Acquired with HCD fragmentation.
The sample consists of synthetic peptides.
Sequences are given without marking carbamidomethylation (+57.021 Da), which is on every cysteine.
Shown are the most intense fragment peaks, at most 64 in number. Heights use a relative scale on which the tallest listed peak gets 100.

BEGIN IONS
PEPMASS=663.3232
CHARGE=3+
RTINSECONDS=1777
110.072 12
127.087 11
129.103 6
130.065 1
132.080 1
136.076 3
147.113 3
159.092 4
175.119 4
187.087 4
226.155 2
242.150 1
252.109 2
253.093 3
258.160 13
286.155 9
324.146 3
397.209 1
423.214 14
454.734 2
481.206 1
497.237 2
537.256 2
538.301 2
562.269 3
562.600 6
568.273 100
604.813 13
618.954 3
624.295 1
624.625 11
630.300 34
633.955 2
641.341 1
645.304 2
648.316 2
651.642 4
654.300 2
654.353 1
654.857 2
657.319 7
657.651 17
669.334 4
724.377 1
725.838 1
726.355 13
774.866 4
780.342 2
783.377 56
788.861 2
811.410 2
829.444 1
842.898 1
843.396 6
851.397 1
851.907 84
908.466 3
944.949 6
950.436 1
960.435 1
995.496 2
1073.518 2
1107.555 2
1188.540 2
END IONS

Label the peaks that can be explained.
ion	m/z
y14+++	568.273
y14++	851.907
y13++	783.377
y15+++	630.300
precursor-NH3+++	657.651
b3+	423.214
y10++	604.813
y12++	726.355
a2+	258.160
immonium H	110.072
b2+	286.155
precursor-H2O+++	657.319
y15++	944.949
y14-NH3++	843.396
y13-NH3++	774.866
y1+	175.119
immonium W	159.092
y11++	669.334
y7+	908.466
WH internal	324.146
immonium Y	136.076
y4+	538.301
b6+	780.342
HN internal	252.109
b4+	537.256
y8+	995.496
b8++	497.237
y6+	811.410
y7++	454.734
y5+	724.377
b12++	725.838
y14-H2O++	842.898

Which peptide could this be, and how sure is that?
VWHNNEGRSPSWYLSR - confident, 99%